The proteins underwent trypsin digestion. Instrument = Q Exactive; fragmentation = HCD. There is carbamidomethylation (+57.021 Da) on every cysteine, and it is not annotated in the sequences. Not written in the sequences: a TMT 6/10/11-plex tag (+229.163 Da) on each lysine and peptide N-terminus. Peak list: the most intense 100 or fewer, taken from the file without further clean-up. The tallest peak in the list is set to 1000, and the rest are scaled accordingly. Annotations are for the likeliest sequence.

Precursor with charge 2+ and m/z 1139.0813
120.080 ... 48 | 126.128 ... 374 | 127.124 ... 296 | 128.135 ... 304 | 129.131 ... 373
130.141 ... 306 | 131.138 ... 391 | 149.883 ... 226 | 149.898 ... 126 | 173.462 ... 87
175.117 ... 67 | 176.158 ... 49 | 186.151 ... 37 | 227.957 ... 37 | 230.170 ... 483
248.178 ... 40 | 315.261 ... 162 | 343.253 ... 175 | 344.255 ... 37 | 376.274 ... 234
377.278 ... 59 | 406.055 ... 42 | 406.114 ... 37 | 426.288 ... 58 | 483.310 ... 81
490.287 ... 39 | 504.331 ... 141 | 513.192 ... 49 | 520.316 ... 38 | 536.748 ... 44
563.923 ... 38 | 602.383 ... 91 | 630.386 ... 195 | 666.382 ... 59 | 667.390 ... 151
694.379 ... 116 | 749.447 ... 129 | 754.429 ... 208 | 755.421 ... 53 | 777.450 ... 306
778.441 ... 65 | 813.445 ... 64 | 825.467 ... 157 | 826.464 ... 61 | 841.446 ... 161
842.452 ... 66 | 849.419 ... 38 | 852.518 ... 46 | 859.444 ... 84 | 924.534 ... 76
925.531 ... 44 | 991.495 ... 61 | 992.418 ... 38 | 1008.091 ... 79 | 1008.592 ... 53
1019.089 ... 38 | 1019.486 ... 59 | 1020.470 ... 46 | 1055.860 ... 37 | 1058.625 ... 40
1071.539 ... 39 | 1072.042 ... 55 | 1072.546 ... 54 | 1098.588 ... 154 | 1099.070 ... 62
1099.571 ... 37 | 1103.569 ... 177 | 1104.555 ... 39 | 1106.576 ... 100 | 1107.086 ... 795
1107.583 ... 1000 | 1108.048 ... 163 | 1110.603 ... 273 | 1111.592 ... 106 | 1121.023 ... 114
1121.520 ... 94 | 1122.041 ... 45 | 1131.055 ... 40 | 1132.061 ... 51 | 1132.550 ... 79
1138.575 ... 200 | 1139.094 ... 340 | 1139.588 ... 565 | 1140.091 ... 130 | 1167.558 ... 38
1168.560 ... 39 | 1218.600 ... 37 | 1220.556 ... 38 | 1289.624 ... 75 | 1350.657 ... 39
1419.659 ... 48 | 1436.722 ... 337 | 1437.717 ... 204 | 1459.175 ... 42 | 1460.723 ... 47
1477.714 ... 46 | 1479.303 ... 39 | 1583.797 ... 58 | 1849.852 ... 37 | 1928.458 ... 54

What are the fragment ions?
prec-CH4SO^2+ 13C at 1107.583; prec-CH4SO^2+ at 1107.086; intact tag at 230.170; reporter ion at 131.138; reporter ion at 126.128; reporter ion at 129.131; y(11) at 1436.722; reporter ion at 130.141; b(5)-CH4SO at 777.450; reporter ion at 128.135; reporter ion at 127.124; y(8) at 1110.603; y(1) at 376.274; y(4) at 754.429; y(11) 13C at 1437.717; b(8)-CH4SO at 1103.569; b(1) at 343.253; a(1) at 315.261; b(5) at 841.446; y(5) at 825.467; y(3) at 667.390; y(2) at 504.331; b(4) at 694.379; b(3)-CH4SO at 483.310; y(6) at 924.534; b(5) 13C at 842.452; y(5) 13C at 826.464; y(1) 13C at 377.278; a(4) at 666.382; b(2)-CH4SO at 426.288; y(12) at 1583.797; internal PNDGE at 513.192; imm(F) at 120.080; y(6) 13C at 925.531; b(2) at 490.287; b(8) 13C at 1168.560; b(8) at 1167.558; b(1) 13C at 344.255

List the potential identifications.
1. LM(+15.99)GFFPNDGEVASYQK (99%)

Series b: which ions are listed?
b1, b2, b4, b5 and b8.

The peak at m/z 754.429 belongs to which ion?
The ion y(4) gives the peak at m/z 754.429; it corresponds to the last 4 residues (SYQK), charge 1+.

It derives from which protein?
(thale cress) hypothetical protein (AT9943_LOCUS15790, A0A7G2EYR3), residues 200 to 215; it is shared, with other genes numbering 2.